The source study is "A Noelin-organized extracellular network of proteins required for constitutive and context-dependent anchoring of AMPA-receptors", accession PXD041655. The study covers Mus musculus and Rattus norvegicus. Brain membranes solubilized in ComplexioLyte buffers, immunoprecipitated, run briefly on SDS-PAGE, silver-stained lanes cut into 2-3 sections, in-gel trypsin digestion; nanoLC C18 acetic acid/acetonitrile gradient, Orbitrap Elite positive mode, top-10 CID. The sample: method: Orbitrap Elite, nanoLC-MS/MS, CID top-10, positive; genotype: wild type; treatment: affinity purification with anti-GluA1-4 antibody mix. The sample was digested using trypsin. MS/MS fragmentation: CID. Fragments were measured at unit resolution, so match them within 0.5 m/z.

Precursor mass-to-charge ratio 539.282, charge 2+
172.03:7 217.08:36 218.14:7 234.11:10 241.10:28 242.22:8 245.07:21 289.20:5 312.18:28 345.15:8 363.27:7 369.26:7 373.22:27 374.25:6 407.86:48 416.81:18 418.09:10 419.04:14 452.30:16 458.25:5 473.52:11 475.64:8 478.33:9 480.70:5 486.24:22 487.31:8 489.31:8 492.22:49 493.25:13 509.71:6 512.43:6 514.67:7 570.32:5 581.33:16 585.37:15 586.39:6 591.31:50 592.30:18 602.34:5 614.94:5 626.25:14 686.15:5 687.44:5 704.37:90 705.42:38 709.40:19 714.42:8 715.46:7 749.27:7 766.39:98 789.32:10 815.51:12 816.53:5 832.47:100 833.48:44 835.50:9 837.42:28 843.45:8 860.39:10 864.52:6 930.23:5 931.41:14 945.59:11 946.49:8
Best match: [Formyl]-VLAGQEYAAK
ID confidence: 80%
Alternative assignments: anything else (20%)
Peak assignments: 218.14 (y2), 241.10 (b2), 289.20 (y3), 312.18 (b3), 369.26 (b4), 452.30 (y4), 581.33 (y5), 626.25 (b6), 709.40 (y6), 749.27 (y7-17), 766.39 (y7), 789.32 (b7), 837.42 (y8), 843.45 (b8-17), 860.39 (b8), 931.41 (b9)